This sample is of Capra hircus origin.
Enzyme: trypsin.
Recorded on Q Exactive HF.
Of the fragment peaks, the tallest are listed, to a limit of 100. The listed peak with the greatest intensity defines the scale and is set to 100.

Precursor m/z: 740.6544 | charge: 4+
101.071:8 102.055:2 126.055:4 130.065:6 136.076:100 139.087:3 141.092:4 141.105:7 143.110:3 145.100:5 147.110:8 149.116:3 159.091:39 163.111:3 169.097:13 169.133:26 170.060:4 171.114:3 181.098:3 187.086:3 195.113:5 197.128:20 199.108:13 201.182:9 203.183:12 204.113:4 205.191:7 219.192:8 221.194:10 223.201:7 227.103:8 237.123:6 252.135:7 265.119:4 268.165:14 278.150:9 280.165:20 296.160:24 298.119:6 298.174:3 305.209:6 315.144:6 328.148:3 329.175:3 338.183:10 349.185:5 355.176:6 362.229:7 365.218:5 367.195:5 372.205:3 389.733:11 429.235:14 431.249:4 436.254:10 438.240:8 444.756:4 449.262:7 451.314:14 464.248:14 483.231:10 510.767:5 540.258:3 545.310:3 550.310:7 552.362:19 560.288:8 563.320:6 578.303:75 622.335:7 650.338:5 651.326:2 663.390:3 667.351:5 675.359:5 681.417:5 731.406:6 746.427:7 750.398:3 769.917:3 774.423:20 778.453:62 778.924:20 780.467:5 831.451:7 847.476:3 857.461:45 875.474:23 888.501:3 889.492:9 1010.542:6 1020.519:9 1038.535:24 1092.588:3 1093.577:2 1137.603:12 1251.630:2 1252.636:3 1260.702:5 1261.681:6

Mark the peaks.
mz,ion
101.07,imm. Q
102.06,imm. E
136.08,imm. Y
159.09,imm. W
169.10,int AP
169.13,int PV-CO
195.11,int PP
197.13,int PV
199.11,int PT
227.10,int EP
237.12,int TY-CO
265.12,int TY
268.17,int PVA
278.15,int PPT-H2O
280.17,int PVT-H2O
296.16,int PPT
298.17,int PVT
305.21,whole tag
315.14,int WQ
328.15,int PET
355.18,int PAW
362.23,b1
365.22,int PVAP
367.20,int APPT
389.73,y4(2+)
431.25,b2-H2O
444.76,y5-H2O(2+)
449.26,b2
451.31,y1
464.25,int PPTPA
483.23,int PAWQ
550.31,a3
552.36,y2
560.29,b3-H2O
578.30,b3
622.34,y8-NH3(2+)
663.39,y3-H2O
675.36,b4
746.43,a5
769.92,y11-NH3(2+)
774.42,b5
778.45,y4
847.48,a6
857.46,b6-H2O
875.47,b6
888.50,y5-H2O
889.49,y5-NH3
1010.54,a7
1020.52,b7-H2O
1038.54,b7
1092.59,y6
1093.58,y17(2+)
1137.60,b8

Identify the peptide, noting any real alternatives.
1) (itraq8)-GSEPVTYVPVAPPTPAWQPETK(itraq8) (99%)

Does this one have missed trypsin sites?
No, none.

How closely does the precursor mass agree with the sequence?
With a calculated m/z of 740.6561, the error comes to -2.3 ppm.

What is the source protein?
HTH La-type RNA-binding domain-containing protein (A0A8C2RDV2), residues 340 to 361; it is shared, with other genes numbering 7.